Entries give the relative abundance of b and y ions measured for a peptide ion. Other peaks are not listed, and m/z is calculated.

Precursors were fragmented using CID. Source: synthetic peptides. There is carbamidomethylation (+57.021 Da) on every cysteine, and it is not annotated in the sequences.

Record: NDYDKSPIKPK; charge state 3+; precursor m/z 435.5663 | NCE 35
  mz=230.077 int=196 b2
  mz=244.166 int=72 y2
  mz=291.702 int=320 y5(2+)
  mz=335.218 int=299 y6(2+)
  mz=362.151 int=41 b6(2+)
  mz=372.261 int=72 y3
  mz=393.140 int=82 b3
  mz=399.266 int=217 y7(2+)
  mz=410.677 int=103 b7(2+)
  mz=456.779 int=196 y8(2+)
  mz=467.219 int=31 b8(2+)
  mz=485.345 int=82 y4
  mz=508.167 int=113 b4
  mz=531.267 int=21 b9(2+)
  mz=538.311 int=1000 y9(2+)
  mz=579.793 int=41 b10(2+)
  mz=582.397 int=258 y5
  mz=595.824 int=402 y10(2+)
  mz=636.262 int=62 b5
  mz=669.429 int=82 y6
  mz=723.294 int=82 b6

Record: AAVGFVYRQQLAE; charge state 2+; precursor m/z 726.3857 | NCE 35
  mz=219.098 int=30 y2
  mz=299.171 int=10 b4
  mz=332.182 int=40 y3
  mz=446.240 int=70 b5
  mz=460.240 int=30 y4
  mz=496.769 int=20 b9(2+)
  mz=503.769 int=10 y8(2+)
  mz=545.308 int=110 b6
  mz=560.799 int=310 b10(2+)
  mz=577.304 int=10 y9(2+)
  mz=588.299 int=70 y5
  mz=605.814 int=20 y10(2+)
  mz=617.341 int=940 b11(2+)
  mz=652.859 int=1000 b12(2+)
  mz=655.349 int=200 y11(2+)
  mz=690.867 int=90 y12(2+)
  mz=708.372 int=280 b7
  mz=744.400 int=110 y6
  mz=864.473 int=120 b8
  mz=907.463 int=260 y7
  mz=992.531 int=100 b9
  mz=1006.532 int=120 y8
  mz=1120.590 int=190 b10
  mz=1153.600 int=30 y9
  mz=1210.621 int=40 y10
  mz=1233.674 int=170 b11
  mz=1304.711 int=10 b12

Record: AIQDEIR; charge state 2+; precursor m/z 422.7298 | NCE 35
  mz=175.119 int=50 y1
  mz=185.128 int=280 b2
  mz=288.203 int=70 y2
  mz=313.187 int=130 b3
  mz=330.669 int=560 y5(2+)
  mz=387.211 int=40 y6(2+)
  mz=417.246 int=30 y3
  mz=532.273 int=330 y4
  mz=557.257 int=40 b5
  mz=660.331 int=1000 y5
  mz=670.341 int=30 b6